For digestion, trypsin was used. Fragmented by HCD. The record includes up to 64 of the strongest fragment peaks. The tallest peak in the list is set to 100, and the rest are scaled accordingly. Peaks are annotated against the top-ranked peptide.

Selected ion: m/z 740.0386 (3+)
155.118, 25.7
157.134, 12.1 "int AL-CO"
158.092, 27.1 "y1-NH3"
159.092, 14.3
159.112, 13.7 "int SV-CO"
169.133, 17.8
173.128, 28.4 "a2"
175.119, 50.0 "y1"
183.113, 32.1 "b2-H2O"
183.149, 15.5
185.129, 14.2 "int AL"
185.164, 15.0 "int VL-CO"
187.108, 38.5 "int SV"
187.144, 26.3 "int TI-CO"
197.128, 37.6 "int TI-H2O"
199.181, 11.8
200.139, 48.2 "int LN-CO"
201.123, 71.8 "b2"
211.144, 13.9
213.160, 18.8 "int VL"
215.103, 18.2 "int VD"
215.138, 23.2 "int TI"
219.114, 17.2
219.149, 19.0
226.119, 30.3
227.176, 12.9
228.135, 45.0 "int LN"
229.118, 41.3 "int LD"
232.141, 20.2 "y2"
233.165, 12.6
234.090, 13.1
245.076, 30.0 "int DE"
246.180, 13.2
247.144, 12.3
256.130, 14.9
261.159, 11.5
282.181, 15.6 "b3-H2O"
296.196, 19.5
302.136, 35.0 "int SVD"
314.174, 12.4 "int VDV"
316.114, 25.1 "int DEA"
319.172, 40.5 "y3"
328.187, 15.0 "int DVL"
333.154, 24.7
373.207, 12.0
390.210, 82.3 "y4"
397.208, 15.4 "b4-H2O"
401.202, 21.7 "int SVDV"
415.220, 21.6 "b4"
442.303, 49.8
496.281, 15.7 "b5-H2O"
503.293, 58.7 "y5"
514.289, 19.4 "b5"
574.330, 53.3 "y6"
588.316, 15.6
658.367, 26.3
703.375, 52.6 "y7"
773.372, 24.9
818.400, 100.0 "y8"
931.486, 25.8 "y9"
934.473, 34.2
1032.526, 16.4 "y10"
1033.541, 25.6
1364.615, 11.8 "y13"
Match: ISVDVLNLDGC(+57.02)TIDEALASGR, confident, 99%
Monoisotopic mass: 2217.0947 Da
Share of listed intensity explained: 72%
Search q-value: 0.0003
Neutral mass: 2217.094 Da